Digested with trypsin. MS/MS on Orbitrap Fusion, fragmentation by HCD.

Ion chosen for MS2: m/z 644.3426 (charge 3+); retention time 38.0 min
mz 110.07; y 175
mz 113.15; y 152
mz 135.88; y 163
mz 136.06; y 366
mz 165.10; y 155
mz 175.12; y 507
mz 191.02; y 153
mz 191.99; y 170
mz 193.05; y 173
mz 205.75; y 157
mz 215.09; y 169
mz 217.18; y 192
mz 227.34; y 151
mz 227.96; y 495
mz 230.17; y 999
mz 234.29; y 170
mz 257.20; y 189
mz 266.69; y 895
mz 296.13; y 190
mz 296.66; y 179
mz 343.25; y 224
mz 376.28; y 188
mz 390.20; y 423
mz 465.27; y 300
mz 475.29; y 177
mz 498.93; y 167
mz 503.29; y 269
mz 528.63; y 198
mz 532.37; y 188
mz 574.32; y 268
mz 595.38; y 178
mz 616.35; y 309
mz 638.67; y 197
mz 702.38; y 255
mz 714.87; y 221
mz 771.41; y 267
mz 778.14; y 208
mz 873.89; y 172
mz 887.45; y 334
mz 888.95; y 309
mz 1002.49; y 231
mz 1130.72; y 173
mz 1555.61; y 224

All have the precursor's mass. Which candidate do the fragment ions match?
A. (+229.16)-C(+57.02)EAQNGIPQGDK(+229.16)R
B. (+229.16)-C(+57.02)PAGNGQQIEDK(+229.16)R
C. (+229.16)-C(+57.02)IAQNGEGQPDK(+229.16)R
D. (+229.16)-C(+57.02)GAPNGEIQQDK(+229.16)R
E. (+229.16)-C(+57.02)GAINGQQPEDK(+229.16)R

Choice C ((+229.16)-C(+57.02)IAQNGEGQPDK(+229.16)R).

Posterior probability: 0.99
Identified fragments:
ion	m/z
y1+	175.12
intact tag	230.17
y2++	266.69
b1+	390.20
y6++	465.27
a2+	475.29
b2+	503.29
y2+	532.37
b3+	574.32
precursor-NH3+++	638.67
b4+	702.38
y11++	714.87
y12++	771.41
b7+	1002.49